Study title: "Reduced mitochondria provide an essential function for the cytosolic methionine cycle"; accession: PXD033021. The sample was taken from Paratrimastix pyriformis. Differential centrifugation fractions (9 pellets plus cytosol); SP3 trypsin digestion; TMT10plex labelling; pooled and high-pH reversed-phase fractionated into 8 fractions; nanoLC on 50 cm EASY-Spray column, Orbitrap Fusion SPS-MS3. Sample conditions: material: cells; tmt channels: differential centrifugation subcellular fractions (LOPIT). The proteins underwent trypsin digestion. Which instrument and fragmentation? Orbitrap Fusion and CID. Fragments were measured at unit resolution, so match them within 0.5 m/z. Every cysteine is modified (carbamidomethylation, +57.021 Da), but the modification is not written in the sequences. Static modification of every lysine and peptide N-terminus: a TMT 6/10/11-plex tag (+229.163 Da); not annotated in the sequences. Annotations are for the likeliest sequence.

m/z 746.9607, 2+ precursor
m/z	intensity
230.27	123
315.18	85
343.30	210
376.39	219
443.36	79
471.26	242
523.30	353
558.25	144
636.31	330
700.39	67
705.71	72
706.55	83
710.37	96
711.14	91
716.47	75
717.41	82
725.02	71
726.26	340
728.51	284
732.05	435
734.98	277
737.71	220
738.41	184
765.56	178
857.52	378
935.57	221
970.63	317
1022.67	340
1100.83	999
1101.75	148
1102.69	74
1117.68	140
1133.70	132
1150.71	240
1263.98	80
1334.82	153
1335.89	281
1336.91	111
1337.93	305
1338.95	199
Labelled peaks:
- y1, 376.39
- y2, 523.30
- y3, 636.31
- y4, 765.56
- y6, 935.57
- y7, 1022.67
- y8, 1150.71
- b1, 343.30
- b2, 471.26
- b3, 558.25
- b5, 728.51
- b6, 857.52
- b7, 970.63
- b8, 1117.68
- y8-NH3, 1133.70
- a1, 315.18
- a2, 443.36
- a5, 700.39
Best candidate: LQSGLEIFK
Reliability: firm
Explained intensity: 47%; Backbone bonds with an ion: 7 of 8; Organism: Paratrimastix pyriformis; Measured neutral mass: 1491.907 Da; Residues whose order the peaks leave open: G4-L5